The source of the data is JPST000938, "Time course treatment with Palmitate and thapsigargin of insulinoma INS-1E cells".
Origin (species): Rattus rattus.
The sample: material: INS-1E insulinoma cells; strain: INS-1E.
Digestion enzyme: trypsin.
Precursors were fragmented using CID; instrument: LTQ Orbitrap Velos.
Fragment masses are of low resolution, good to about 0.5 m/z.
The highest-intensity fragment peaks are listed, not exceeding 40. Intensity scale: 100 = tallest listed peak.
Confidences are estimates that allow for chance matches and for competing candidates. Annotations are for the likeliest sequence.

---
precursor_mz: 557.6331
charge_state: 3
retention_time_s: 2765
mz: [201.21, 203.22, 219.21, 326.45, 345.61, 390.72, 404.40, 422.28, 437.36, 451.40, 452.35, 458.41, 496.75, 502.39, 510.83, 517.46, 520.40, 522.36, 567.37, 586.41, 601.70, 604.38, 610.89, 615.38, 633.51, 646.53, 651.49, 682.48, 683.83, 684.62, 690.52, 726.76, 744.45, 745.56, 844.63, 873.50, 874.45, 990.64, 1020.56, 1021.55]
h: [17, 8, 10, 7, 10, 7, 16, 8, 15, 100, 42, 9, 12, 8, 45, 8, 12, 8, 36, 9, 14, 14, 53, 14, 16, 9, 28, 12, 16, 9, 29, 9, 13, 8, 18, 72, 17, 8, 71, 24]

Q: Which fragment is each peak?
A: 451.40 (y1), 873.50 (b4), 1020.56 (b5), 510.83 (b5(2+)), 567.37 (b6(2+)), 651.49 (y3), 1021.55 (b5 iso1), 874.45 (b4 iso1), 633.51 (y3-18), 437.36 (b4(2+)), 615.38 (b2), 744.45 (b3), 745.56 (b3 iso1), 390.72 (y4-18(2+)), 326.45 (y3(2+))

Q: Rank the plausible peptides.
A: (itraq8)-M(ox)YEEFLSK(itraq8)
Confidence: very high, 99%